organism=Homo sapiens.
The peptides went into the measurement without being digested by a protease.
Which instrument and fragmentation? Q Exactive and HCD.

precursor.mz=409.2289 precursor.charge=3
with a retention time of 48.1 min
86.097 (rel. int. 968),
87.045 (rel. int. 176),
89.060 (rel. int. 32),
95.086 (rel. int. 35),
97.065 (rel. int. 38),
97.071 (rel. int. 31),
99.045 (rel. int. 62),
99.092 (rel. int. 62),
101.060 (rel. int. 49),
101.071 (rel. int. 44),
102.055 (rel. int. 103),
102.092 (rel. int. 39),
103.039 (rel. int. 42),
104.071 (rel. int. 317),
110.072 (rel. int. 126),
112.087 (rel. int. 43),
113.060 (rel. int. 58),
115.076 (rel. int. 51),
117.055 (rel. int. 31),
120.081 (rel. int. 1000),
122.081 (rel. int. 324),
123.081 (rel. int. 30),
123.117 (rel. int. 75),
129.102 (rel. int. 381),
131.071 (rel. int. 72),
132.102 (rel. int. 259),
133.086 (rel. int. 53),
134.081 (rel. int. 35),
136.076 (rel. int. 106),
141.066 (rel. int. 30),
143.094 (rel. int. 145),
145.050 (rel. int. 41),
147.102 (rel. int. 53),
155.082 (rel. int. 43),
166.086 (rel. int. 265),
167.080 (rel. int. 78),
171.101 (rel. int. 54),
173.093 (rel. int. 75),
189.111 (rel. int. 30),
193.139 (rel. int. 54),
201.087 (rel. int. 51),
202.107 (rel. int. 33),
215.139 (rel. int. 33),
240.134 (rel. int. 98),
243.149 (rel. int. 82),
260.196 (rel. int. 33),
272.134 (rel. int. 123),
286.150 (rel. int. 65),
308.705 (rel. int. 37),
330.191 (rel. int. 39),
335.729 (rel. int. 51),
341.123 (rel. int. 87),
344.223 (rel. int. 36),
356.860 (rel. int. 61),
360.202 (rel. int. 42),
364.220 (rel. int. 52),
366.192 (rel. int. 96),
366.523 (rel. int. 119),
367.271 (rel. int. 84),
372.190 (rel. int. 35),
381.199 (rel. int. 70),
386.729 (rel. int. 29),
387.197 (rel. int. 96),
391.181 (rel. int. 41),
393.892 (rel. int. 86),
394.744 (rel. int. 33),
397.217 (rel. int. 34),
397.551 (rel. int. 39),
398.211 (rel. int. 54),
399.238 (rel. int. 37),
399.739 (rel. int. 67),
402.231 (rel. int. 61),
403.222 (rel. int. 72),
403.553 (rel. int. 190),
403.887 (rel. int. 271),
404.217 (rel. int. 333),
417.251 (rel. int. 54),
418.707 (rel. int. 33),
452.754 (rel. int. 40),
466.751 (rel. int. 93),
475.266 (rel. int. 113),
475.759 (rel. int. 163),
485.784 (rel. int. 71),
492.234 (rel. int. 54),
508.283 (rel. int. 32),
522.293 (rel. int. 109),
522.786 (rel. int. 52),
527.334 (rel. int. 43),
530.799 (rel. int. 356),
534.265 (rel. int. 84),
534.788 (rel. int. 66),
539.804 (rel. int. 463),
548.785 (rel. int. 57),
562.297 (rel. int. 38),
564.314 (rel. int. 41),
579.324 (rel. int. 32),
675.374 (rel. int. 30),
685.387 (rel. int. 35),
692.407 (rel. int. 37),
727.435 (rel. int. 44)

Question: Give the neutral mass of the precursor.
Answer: Multiplying (m/z − 1.00728) by 3 gives a neutral mass of 1224.665 Da.

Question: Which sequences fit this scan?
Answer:
1. RETFLREKF | 0.99

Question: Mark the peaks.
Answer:
86.097 Imm-L/I
102.055 Imm-E
112.087 Imm-R-NH3
120.081 Imm-F
166.086 y1
286.150 b2
387.197 b3
399.238 int(LRE)
402.231 b6 2+
403.222 prec-H2O 3+
403.553 prec-NH3 3+
403.887 prec-NH3 3+ iso1
466.751 b7 2+
530.799 b8 2+
534.265 b4
562.297 y4-NH3
579.324 y4
675.374 y5-NH3
692.407 y5

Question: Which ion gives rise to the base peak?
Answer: The m/z 120.081 peak is Imm-F, meaning the immonium ion of phenylalanine.

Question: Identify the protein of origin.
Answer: Schlafen family member 13 (SLFN13, Q68D06), residues 651 to 659.

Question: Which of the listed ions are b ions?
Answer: b2, b3, b4, b6, b7 and b8.

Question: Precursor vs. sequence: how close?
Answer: Error +2.7 ppm vs. calculated m/z 409.2278.